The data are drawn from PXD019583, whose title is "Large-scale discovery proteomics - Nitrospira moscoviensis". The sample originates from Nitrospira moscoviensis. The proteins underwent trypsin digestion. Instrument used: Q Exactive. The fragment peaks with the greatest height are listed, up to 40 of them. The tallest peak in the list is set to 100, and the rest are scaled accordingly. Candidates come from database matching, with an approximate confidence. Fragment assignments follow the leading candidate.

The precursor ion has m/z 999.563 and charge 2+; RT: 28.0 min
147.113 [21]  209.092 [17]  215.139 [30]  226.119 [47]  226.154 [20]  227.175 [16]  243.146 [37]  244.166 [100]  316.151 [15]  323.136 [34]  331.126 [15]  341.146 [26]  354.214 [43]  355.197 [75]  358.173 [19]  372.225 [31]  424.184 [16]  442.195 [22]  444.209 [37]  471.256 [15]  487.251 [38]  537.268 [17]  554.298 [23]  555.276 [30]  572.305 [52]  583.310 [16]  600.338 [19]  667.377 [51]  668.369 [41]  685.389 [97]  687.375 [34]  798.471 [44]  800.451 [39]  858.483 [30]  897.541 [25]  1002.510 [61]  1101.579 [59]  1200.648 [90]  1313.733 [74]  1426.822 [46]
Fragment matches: 147.113 y1, 215.139 b2, 226.119 internal QP, 226.154 y2-H2O, 227.175 internal LI, 243.146 internal NK, 244.166 y2, 316.151 internal SDL, 331.126 internal TDN, 341.146 internal DQP, 354.214 y3-H2O, 355.197 y3-NH3, 358.173 internal DNK, 372.225 y3, 444.209 b4, 471.256 internal DNKL, 487.251 y4, 554.298 b5-H2O, 555.276 b5-NH3, 572.305 b5, 583.310 y5-NH3, 600.338 y5, 667.377 b6-H2O, 685.389 b6, 687.375 y6, 798.471 b7, 800.451 y7, 897.541 b8, 1002.510 y9, 1101.579 y10, 1200.648 y11, 1313.733 y12, 1426.822 y13
Possible peptides:
* LTDNKLIVVSDLSLDQPK (confidence 0.99)
Modified residues: none; Theoretical neutral mass: 1997.1045 Da; Matched intensity: 88%; Bonds covered: 14 of 17; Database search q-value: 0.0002; Protein: Large ribosomal subunit protein uL4 (rplD, A0A0K2G9L7); Position in protein: 118-135; Protein's organism: Nitrospira moscoviensis